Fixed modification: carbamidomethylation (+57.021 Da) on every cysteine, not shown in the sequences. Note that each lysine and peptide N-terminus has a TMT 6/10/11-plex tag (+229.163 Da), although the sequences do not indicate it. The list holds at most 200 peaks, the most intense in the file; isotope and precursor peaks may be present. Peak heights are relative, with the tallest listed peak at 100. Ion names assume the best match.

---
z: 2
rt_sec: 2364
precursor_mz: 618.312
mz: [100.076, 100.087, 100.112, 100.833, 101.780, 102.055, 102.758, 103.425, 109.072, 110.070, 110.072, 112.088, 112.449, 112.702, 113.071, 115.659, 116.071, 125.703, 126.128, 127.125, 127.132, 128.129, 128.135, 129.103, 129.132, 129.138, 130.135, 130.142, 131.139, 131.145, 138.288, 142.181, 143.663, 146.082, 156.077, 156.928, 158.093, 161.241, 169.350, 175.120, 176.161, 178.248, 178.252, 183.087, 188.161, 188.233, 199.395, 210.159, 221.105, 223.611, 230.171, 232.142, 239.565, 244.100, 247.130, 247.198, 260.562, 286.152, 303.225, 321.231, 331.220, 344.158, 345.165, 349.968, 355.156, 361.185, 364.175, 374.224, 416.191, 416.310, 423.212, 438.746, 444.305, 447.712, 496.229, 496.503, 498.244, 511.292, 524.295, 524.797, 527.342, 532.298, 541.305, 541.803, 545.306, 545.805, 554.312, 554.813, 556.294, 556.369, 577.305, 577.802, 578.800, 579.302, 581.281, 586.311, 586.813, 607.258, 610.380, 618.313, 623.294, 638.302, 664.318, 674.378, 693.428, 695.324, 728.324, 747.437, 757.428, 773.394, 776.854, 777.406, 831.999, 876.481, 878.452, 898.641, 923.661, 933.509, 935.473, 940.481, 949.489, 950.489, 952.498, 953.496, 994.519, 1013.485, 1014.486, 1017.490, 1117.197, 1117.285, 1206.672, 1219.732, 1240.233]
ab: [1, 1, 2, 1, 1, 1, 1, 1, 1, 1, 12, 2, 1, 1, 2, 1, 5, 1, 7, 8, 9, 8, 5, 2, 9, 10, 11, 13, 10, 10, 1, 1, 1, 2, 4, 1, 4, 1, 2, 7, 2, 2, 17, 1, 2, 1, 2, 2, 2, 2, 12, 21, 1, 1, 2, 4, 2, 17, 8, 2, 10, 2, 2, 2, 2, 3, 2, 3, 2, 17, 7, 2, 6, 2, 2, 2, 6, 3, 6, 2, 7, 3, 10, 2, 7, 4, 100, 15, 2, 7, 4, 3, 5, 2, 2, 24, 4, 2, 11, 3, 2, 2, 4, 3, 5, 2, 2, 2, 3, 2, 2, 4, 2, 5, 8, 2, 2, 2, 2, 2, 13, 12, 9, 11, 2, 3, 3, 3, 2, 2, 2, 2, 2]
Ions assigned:
* 175.120 = y(1) +R
* 232.142 = y(2) +G
* 361.185 = y(3) +E
* 498.244 = y(4) +H
* 331.220 = b(1) +T
* 444.305 = b(2) +I
* 158.093 = y(1)-NH3
* 344.158 = y(3)-NH3
* 581.281 = y(5)-CH4SO
* 728.324 = y(6)-CH4SO
* 527.342 = b(3)-CH4SO
* 674.378 = b(4)-CH4SO
* 940.481 = b(6)-CH4SO
* 303.225 = a(1)
* 416.310 = a(2)
* 586.311 = prec-CH4SO²⁺
* 618.313 = prec²⁺
* 102.055 = imm(E)
* 110.072 = imm(H)
* 112.088 = imm(R-NH3)
* 230.171 = intact tag
* 126.128 = reporter ion
* 127.125 = reporter ion
* 127.132 = reporter ion
* 128.129 = reporter ion
* 128.135 = reporter ion
* 129.132 = reporter ion
* 129.138 = reporter ion
* 130.135 = reporter ion
* 130.142 = reporter ion
* 131.139 = reporter ion
* 131.145 = reporter ion
* 586.813 = prec-CH4SO²⁺+i
Best candidate: TIM[Oxidation]M[Oxidation]HEGR
Estimated probability: 99%
Next best: none close
Modifications: oxidation on M3 and oxidation on M4
Molecular formula: C47[13C]4H87N14[15N]O16S2
Theoretical neutral mass: 1234.6001 Da
Intensity explained: 37%
Backbone bonds with an ion: 6 of 7
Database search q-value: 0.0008
Protein: ABC transporter related (Dhaf_2830, B8FXD5)
Location: 219-226

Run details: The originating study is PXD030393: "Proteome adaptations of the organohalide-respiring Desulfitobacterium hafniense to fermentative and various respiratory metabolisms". Species sampled: Desulfitobacterium hafniense DCB-2. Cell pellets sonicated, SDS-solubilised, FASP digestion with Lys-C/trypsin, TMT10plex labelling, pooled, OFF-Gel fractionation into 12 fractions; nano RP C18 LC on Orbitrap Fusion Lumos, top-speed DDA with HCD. Recorded for this sample: strain: DCB-2; material: cells; extract: OFF-Gel peptide fraction; fraction: 09. Proteolysis: trypsin. Measured on Orbitrap Fusion Lumos (HCD).